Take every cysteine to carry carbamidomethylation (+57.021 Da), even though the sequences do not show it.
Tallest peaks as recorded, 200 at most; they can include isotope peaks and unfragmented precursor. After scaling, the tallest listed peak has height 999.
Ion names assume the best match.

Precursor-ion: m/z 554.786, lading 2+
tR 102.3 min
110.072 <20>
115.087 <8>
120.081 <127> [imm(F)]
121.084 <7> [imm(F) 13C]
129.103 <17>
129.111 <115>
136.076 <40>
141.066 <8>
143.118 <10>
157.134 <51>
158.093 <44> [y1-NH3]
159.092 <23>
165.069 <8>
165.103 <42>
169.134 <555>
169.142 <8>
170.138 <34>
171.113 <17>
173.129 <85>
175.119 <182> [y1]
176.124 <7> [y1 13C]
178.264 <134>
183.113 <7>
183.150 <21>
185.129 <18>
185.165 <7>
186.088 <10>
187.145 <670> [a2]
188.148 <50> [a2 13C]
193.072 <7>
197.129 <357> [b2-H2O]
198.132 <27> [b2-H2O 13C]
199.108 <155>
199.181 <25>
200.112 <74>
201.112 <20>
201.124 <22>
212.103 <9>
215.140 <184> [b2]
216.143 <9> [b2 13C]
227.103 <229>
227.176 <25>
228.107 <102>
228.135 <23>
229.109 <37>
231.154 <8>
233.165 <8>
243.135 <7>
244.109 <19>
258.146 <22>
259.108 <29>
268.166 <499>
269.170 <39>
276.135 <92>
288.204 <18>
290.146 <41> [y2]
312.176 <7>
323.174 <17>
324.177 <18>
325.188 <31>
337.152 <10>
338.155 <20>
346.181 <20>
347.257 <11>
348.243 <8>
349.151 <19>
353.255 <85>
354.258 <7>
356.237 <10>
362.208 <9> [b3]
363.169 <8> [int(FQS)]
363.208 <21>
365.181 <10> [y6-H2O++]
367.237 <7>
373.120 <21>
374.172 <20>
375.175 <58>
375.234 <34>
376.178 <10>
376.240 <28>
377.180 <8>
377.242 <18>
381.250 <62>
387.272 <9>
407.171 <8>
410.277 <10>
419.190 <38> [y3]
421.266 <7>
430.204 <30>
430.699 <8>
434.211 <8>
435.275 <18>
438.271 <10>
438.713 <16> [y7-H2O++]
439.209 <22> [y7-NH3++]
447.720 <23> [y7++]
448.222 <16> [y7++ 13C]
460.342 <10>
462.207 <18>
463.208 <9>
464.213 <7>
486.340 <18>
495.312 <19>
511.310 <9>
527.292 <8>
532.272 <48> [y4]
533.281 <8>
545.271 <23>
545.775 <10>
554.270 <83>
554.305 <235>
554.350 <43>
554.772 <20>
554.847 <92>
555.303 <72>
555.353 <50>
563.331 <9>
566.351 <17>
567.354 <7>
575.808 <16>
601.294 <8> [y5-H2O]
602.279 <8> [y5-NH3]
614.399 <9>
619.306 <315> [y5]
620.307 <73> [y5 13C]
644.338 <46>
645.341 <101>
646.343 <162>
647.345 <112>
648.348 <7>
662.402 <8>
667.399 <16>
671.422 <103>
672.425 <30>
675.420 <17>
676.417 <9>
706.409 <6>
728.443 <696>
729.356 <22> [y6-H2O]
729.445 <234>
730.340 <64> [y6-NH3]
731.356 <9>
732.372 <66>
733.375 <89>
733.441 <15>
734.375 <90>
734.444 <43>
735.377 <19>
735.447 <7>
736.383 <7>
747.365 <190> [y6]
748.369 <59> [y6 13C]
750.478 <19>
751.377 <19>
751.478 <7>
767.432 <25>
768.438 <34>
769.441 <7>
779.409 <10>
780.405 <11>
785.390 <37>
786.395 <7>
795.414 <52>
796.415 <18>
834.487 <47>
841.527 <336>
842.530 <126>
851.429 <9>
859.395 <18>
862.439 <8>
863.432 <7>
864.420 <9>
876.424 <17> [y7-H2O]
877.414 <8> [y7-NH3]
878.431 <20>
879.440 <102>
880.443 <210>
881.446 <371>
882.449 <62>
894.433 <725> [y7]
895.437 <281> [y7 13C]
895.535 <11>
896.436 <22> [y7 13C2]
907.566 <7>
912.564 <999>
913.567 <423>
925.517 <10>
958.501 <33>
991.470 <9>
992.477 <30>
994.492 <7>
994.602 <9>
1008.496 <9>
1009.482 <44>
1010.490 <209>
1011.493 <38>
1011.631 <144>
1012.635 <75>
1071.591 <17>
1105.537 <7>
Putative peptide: TIFQSLEDR (prob. 0.99)
Theoretical neutral mass: 1107.5560 Da; Bonds covered: 7 of 8; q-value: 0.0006; Source protein: Probable ATP-binding protein YbiT (RHE_PB00012, Q2K1U2); Residues: 405-413; Protein's organism: Rhizobium etli; Precursor neutral mass: 1107.557 Da; Residues the ladder does not order: T1-I2

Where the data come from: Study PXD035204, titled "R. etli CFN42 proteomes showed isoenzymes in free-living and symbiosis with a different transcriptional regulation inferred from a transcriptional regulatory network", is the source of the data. Sample: Rhizobium etli CFN 42. The sample: strain: CFN42; material: free-living cells; setting: free-living culture; time: 6 h growth; medium: minimal medium with ammonium chloride and succinate. Enzyme: trypsin. Mass spectrometer: LTQ. Fragmentation method: HCD.